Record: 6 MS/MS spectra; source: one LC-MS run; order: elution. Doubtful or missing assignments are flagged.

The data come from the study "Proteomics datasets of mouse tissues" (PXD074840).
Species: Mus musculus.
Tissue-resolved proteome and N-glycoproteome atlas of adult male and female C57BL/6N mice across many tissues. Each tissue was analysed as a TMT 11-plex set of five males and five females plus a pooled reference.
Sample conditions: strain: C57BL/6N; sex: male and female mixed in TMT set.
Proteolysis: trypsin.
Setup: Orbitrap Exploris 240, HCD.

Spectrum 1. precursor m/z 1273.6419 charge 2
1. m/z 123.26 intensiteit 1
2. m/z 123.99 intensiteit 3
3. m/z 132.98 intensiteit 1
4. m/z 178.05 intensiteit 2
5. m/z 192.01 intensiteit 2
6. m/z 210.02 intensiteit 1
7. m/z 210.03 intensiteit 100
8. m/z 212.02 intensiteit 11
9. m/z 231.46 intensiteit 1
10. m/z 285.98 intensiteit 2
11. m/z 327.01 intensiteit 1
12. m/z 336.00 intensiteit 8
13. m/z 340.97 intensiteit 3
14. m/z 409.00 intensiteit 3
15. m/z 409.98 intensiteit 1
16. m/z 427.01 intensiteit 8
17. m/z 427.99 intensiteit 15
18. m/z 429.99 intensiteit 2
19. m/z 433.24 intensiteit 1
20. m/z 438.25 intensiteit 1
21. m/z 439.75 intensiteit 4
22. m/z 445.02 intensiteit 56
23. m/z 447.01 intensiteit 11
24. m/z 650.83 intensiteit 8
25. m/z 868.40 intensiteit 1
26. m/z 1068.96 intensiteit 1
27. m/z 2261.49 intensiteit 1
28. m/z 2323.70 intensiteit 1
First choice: no confident match

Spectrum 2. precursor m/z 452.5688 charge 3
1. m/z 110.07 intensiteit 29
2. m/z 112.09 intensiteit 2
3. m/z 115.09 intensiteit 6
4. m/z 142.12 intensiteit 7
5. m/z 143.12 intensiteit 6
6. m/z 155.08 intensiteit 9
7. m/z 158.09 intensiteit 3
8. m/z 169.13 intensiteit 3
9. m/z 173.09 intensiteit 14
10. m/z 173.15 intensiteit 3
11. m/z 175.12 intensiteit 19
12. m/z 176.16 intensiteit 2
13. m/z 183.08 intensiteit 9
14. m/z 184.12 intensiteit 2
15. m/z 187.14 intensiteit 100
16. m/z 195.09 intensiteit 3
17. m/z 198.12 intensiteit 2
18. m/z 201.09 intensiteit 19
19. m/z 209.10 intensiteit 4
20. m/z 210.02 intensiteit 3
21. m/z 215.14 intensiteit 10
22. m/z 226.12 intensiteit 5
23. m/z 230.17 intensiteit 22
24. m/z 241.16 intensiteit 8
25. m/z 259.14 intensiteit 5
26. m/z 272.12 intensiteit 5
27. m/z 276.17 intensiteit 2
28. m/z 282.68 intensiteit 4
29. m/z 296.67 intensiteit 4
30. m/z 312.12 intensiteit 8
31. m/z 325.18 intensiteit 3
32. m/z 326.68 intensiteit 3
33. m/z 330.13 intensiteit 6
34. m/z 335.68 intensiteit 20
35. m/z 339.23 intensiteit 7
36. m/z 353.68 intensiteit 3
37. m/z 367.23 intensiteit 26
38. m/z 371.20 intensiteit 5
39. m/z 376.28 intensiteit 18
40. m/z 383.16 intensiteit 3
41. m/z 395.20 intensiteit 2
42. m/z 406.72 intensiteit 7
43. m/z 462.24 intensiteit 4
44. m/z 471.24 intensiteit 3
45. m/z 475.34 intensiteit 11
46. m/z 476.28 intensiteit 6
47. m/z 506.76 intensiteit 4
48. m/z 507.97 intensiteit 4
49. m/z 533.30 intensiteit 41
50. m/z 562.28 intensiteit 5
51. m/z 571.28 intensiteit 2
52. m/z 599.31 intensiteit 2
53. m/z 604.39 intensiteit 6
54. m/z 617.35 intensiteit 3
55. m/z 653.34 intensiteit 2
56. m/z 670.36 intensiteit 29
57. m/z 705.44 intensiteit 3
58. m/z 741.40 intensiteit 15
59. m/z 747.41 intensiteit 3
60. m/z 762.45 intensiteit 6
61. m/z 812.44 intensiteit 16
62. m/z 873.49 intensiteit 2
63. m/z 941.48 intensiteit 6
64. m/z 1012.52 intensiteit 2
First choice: unknown

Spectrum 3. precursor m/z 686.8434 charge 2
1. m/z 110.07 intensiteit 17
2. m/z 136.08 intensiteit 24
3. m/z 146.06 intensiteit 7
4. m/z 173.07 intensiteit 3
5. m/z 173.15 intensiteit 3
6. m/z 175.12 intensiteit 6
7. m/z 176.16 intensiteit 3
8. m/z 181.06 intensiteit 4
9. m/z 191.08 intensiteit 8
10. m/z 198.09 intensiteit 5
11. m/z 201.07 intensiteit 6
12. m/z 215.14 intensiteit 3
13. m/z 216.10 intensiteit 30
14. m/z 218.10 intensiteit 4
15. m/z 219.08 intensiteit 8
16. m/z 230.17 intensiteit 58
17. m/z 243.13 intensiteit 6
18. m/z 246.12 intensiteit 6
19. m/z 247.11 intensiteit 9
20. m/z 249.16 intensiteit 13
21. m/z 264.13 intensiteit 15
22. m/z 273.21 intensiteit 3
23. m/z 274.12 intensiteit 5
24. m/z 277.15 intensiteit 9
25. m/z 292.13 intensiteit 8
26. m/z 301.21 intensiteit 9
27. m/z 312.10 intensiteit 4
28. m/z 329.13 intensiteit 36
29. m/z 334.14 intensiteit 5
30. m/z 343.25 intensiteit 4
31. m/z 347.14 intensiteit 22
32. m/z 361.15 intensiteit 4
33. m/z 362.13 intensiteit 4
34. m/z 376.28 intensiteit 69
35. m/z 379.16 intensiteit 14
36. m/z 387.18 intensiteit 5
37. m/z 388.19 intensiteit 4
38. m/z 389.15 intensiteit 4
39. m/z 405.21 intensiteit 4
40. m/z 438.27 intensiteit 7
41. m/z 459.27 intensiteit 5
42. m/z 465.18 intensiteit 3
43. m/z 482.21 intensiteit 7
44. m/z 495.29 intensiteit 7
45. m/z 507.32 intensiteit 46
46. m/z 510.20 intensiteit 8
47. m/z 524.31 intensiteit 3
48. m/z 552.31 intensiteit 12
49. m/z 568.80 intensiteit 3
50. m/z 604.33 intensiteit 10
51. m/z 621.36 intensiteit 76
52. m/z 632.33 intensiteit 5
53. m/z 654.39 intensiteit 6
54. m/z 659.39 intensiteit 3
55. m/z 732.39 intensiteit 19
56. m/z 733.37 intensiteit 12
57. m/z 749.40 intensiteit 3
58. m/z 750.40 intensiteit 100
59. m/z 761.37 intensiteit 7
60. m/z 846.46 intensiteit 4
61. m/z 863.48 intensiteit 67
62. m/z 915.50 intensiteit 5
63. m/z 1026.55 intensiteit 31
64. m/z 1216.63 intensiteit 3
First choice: unknown

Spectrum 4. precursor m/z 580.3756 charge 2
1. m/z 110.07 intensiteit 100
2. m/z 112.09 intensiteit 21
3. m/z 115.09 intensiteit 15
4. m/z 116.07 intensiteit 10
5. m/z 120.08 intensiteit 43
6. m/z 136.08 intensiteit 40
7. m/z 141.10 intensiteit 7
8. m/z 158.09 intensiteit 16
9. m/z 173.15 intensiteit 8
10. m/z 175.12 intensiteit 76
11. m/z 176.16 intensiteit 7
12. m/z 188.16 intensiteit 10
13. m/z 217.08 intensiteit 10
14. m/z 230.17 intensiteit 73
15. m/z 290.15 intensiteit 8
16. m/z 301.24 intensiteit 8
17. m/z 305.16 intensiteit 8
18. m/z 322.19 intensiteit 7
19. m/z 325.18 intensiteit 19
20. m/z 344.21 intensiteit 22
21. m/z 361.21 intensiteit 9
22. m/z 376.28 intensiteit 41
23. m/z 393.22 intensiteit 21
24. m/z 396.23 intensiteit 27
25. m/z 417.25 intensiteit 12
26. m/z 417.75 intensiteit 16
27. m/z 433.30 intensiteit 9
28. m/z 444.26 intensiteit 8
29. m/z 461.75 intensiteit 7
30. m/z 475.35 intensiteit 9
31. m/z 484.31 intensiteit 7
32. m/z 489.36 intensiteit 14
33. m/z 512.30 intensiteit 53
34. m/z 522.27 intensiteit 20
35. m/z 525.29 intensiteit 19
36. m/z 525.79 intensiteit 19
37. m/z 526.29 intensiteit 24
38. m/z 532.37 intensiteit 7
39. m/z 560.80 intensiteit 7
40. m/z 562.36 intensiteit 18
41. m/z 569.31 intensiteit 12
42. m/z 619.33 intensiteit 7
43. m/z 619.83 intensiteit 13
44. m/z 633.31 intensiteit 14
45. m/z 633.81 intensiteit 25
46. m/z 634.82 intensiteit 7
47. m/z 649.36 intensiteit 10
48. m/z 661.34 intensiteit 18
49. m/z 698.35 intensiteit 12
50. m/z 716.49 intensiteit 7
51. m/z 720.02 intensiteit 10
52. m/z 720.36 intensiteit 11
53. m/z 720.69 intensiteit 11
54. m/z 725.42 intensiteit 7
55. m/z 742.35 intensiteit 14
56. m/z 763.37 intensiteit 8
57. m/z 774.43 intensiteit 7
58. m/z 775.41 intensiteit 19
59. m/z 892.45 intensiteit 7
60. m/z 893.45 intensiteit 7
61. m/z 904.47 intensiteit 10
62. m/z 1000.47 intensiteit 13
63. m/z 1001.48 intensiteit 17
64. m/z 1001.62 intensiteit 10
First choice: no reliable match

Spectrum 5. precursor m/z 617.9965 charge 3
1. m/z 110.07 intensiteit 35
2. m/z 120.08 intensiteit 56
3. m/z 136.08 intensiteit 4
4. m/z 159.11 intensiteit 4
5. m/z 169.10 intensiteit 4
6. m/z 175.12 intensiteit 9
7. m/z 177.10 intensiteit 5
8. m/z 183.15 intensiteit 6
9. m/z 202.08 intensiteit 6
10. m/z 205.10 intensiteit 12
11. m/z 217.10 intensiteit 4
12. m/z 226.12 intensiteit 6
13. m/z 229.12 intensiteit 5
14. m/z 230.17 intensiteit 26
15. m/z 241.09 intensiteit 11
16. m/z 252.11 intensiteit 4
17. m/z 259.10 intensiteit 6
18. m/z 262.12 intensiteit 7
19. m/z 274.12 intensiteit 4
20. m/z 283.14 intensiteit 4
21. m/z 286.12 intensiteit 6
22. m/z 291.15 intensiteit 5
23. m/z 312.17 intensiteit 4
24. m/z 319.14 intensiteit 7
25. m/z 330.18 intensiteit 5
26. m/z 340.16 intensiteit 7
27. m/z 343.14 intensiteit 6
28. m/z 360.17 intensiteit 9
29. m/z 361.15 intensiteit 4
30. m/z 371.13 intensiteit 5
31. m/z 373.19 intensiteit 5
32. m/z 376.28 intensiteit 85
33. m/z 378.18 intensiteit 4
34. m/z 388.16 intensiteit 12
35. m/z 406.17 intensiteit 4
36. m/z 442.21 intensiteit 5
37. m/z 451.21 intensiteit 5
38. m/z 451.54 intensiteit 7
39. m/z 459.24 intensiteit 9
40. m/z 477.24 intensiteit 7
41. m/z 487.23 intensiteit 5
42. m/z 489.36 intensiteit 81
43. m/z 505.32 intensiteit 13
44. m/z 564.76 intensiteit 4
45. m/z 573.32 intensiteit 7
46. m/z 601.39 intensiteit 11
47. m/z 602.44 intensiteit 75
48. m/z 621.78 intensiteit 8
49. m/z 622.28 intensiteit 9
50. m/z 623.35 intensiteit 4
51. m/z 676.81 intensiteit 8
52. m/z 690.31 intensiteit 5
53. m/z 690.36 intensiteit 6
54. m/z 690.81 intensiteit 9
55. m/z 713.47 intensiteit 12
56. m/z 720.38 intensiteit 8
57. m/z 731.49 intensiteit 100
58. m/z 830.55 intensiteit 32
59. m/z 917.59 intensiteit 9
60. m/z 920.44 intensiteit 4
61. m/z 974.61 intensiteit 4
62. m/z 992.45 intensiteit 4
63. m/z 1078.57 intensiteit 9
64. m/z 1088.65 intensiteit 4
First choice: not identified

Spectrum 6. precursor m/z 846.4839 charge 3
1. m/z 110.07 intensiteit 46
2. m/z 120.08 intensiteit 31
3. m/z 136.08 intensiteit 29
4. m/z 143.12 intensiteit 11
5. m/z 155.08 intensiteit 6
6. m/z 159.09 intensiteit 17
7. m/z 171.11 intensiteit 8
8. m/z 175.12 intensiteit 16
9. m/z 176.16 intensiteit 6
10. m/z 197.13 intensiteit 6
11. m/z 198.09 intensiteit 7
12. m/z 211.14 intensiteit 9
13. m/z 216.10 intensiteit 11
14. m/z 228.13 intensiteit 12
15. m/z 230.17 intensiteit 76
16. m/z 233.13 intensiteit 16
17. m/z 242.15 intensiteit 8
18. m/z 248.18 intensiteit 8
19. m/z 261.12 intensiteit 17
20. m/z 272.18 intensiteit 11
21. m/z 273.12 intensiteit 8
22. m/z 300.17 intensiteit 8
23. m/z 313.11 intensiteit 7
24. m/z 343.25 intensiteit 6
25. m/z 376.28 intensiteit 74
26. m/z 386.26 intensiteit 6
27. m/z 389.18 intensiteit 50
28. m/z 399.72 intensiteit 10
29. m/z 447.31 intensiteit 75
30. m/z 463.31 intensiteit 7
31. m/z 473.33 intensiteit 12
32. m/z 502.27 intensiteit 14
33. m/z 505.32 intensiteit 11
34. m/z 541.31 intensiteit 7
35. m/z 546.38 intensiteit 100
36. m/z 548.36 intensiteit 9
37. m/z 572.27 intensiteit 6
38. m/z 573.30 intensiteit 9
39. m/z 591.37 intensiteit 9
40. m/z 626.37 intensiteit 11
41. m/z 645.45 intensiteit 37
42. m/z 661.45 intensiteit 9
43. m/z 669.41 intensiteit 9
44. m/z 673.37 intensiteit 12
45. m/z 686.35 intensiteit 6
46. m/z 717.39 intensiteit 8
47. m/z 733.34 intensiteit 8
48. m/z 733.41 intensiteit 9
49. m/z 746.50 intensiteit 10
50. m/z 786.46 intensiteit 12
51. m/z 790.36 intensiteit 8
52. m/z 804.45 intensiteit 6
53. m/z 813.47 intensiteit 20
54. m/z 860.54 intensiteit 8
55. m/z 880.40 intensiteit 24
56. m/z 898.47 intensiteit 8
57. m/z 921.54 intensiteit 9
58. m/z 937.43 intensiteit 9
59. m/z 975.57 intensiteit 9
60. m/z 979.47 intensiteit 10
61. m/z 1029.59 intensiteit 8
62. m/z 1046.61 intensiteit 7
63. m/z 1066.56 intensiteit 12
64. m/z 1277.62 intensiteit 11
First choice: [TMT6plex]-GIDIHGVPYVINVTLPDEK[TMT6plex] (unlikely)
Interpreted peaks:
376.28  y1
505.32  y2
717.39  y4
921.54  b7
813.47  y5-NH3
804.45  b6-H2O
110.07  imm. H
136.08  imm. Y
230.17  tag ion